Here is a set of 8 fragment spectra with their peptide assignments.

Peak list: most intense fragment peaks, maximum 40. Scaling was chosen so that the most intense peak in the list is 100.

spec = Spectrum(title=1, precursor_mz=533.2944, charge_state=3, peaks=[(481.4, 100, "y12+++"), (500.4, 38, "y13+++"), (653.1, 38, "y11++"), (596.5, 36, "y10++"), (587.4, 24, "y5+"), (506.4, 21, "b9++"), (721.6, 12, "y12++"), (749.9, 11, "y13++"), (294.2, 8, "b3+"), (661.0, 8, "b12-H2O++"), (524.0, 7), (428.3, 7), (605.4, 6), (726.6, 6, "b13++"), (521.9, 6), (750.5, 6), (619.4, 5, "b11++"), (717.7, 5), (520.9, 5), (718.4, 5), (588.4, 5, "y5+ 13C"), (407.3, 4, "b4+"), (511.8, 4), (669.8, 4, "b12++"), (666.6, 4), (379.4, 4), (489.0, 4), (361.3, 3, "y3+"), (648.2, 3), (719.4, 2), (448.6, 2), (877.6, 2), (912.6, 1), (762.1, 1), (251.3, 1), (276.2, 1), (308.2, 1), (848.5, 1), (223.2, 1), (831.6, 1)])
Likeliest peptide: VGHIGLYRDPETLK (0.99)
Matched intensity: 80%; Residues the ladder does not order: G5-D9, P10-E11

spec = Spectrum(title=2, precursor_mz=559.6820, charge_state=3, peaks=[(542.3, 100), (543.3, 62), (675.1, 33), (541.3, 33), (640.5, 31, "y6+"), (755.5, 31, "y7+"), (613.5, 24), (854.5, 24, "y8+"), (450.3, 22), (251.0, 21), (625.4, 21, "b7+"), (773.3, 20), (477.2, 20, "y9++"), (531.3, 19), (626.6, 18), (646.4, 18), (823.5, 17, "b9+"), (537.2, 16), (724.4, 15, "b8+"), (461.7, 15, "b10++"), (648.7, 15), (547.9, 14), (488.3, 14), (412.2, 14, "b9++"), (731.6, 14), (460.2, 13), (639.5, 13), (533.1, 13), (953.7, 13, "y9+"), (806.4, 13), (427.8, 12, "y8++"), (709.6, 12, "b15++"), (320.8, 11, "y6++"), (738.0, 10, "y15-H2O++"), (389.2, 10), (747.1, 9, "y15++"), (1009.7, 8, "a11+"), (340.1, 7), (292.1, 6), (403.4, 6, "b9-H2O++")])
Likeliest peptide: LAVIGNGVVVDPVALLK (0.90)
Matched intensity: 34%; Residues the ladder does not order: L1-A2, V3-G7, P12-L15, L16-K17

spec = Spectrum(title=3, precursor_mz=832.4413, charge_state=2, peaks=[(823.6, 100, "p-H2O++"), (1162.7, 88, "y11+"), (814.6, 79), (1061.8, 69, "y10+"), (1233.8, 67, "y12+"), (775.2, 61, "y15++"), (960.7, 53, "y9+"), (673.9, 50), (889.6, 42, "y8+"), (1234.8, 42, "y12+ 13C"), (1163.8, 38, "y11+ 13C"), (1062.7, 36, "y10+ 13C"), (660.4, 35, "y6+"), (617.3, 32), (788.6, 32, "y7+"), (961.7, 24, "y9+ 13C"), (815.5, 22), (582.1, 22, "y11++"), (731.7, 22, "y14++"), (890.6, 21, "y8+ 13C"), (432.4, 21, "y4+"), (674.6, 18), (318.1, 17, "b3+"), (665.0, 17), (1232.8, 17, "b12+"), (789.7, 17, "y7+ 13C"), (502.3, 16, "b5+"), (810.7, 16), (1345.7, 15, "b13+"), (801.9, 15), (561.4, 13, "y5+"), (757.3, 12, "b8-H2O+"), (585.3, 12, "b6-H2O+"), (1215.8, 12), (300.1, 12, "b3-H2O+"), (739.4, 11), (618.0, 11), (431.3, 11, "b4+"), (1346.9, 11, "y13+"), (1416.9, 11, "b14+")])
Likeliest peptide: DSDIATTATKVELATK (0.99)
Matched intensity: 77%; Residues the ladder does not order: T15-K16

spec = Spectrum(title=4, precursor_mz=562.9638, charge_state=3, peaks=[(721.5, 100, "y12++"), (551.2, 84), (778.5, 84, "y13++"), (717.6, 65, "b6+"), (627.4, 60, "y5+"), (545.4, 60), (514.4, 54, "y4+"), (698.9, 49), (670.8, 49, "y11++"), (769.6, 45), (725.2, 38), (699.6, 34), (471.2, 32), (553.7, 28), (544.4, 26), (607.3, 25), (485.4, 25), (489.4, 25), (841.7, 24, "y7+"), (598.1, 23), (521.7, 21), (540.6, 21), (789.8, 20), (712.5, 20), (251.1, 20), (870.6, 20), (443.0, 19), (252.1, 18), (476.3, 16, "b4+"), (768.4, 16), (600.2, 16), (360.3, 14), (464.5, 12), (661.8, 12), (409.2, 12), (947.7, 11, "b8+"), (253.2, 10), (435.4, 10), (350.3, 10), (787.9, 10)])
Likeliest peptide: MNTEKLETLLGFYK (0.99)
Matched intensity: 37%; Residues the ladder does not order: K5-L6, G11-K14

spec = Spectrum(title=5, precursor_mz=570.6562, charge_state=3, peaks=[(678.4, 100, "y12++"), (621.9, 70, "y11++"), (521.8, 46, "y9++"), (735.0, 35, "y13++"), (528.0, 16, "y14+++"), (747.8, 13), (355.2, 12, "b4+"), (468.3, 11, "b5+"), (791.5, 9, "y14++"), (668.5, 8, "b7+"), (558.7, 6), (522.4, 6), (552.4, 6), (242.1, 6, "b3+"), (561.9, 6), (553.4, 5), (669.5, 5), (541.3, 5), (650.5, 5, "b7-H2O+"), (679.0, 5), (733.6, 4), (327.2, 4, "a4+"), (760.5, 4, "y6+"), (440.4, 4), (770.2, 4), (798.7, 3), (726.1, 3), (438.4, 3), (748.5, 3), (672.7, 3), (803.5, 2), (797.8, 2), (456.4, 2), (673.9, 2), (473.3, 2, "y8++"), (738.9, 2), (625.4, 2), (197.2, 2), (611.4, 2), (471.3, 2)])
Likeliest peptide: GALLITVPGKNDEVQR (0.90)
Matched intensity: 76%; Residues the ladder does not order: G1-A2, T6-V7, G9-K10, N11-R16

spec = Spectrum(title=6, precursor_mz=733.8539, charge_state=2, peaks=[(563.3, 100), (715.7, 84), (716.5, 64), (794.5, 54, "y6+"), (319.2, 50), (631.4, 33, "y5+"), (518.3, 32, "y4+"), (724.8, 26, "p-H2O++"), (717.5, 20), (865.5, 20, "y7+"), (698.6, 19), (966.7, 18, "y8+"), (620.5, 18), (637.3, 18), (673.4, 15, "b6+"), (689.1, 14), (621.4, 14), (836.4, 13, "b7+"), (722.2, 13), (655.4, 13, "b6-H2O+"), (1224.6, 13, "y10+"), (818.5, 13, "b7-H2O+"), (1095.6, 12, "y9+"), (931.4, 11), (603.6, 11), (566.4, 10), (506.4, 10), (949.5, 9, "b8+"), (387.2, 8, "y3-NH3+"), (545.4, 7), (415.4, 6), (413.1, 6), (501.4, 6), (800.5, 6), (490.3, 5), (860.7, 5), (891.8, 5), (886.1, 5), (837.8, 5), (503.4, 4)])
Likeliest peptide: EIEETAYINQEK (0.99)
Matched intensity: 35%; Residues the ladder does not order: E1-I2, N9-K12

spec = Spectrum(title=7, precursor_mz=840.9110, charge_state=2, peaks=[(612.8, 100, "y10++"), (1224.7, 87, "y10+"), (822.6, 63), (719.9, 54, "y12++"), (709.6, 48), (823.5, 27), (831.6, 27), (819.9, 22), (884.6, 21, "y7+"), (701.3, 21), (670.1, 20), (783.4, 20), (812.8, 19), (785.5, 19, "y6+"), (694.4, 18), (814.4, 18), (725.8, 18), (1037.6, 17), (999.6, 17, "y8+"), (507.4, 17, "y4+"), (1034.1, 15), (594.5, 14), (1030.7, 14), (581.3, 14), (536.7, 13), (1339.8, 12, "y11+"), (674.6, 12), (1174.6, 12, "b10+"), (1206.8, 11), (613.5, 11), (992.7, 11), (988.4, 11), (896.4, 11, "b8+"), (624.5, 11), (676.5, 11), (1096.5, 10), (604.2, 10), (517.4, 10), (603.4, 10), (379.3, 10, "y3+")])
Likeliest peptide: IEVDPQDVYDKTMK (0.99)
Matched intensity: 40%; Residues the ladder does not order: I1-E2, P5-Q6, Y9-D10, T12-K14

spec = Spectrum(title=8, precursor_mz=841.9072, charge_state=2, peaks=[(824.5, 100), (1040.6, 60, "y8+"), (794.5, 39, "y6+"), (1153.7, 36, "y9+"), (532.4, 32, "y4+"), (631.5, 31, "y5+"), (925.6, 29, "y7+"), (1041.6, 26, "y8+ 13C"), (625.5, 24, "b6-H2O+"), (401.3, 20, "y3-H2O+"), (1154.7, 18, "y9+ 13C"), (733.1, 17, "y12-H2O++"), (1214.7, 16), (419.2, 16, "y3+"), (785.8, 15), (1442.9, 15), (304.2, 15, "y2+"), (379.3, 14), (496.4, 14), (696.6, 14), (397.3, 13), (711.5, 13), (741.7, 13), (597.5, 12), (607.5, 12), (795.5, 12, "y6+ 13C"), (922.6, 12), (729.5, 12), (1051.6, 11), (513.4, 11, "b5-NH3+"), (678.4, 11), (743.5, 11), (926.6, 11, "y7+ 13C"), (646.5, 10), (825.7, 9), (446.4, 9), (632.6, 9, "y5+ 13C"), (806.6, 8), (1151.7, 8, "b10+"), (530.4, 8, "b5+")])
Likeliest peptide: ISSNQLDMYVLDER (0.99)
Matched intensity: 55%; Residues the ladder does not order: I1-Q5, E13-R14

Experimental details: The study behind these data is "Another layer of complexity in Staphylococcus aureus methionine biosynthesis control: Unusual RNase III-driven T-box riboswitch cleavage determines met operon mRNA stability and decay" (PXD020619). The sample originates from Staphylococcus aureus subsp. aureus str. Newman. Proteins were digested with trypsin. Fragment tolerance: 0.5 m/z.